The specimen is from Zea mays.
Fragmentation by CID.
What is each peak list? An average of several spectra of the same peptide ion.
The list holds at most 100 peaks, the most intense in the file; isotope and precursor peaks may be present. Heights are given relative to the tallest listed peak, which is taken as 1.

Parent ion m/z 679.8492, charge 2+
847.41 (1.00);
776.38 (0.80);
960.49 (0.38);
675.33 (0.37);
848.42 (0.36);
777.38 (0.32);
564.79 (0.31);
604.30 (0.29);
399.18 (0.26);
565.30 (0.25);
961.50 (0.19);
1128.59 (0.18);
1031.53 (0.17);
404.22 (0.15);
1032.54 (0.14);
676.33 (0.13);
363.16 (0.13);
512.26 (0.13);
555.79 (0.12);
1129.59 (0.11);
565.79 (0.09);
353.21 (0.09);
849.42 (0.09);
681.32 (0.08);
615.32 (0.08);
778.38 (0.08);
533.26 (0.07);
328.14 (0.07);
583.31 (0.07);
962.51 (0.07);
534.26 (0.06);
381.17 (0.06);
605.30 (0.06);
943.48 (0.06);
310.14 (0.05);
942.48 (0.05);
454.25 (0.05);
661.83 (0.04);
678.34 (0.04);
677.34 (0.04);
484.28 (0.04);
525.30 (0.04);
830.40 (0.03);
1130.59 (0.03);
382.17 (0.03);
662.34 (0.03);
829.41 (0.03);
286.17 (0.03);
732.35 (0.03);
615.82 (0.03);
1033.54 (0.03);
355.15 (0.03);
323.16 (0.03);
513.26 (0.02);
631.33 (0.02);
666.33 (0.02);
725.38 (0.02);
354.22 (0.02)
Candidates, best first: {"(ac)-STPALATAAEGATR": "confident"}
Molecular formula: C56H95N17O22
Calculated mass: 1357.6838 Da
Bonds covered: 10 of 13
Residues the ladder does not order: G11-R14
Interpreted peaks: internal-LAT = 286.17, b3-H2O = 310.14, b3 = 328.14, internal-PALA = 353.21, internal-PALA 13C = 354.22, b4-H2O = 381.17, b4 = 399.18, y4 = 404.22, internal-PALAT = 454.25, a5 = 484.28, b5 = 512.26, b5 13C = 513.26, internal-PALATA = 525.30, y5 = 533.26, y12-H2O^2+ = 555.79, y12^2+ = 564.79, y12^2+ 13C = 565.30, y12^2+ 13C2 = 565.79, b6 = 583.31, y6 = 604.30, y6 13C = 605.30, y13^2+ = 615.32, y13^2+ 13C = 615.82, b7-H2O = 666.33, y7 = 675.33, y7 13C = 676.33, y7 13C2 = 677.34, y8 = 776.38, y8 13C = 777.38, y8 13C2 = 778.38, y9-H2O = 829.41, y9-H2O 13C = 830.40, y9 = 847.41, y9 13C = 848.42, y9 13C2 = 849.42, y10-H2O = 942.48, y10-NH3 = 943.48, y10 = 960.49, y10 13C = 961.50, y10 13C2 = 962.51, y11 = 1031.53, y11 13C = 1032.54, y11 13C2 = 1033.54, y12 = 1128.59, y12 13C = 1129.59, y12 13C2 = 1130.59